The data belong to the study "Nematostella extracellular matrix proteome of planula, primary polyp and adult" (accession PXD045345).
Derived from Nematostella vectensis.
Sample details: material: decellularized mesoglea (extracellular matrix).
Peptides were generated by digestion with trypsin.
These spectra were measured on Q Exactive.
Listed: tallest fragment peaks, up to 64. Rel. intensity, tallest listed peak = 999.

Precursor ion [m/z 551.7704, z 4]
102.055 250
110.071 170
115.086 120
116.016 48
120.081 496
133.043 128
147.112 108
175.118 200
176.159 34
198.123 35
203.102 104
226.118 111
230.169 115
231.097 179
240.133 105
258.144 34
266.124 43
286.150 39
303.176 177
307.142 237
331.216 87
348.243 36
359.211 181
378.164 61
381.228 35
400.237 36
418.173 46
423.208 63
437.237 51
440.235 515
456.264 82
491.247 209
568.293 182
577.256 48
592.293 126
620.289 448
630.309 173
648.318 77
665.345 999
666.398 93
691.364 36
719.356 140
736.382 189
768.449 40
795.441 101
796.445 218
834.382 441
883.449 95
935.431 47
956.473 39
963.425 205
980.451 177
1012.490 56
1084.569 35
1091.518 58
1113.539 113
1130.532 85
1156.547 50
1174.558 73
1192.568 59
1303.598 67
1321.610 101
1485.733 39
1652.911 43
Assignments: y1 +R (175.118); y2 +Q (303.176); y3 +H (440.235); y4 +Q (568.293); y5 +P (665.345); y6 +A (736.382); y7 +F (883.449); y8 +E (1012.490); y9 +T (1113.539); b7 (1091.518); b8 +T (1192.568); b9 +E (1321.610); y2-NH3 (286.150); y3-NH3 (423.208); y5-NH3 (648.318); y6-NH3 (719.356); b8-H2O (1174.558); b9-H2O (1303.598); int(PQ-CO) (198.123); int(TE-CO) (203.102); int(PQ) (226.118); int(TE) (231.097); int(QH) (266.124); int(TEF) (378.164); imm E (102.055); imm H (110.071); imm F (120.081); imm C(cam) (133.043); tag ion (230.169)
Likeliest peptide: TC[+57.0215]EVDEK[+229.1629]TEFAPQHQR (prob. 0.98)
PTMs: carbamidomethylation on C2 and a TMT 6/10/11-plex tag on K7
Calculated mass: 2203.0531 Da
Precursor mass error: -0.3 ppm
Share of listed intensity explained: 56%
Bonds covered: 9 of 15
Protein match: Uncharacterized protein (NEMVEDRAFT_v1g243450, A7S7W7)
Species: Nematostella vectensis
Residues the ladder does not order: T1-K7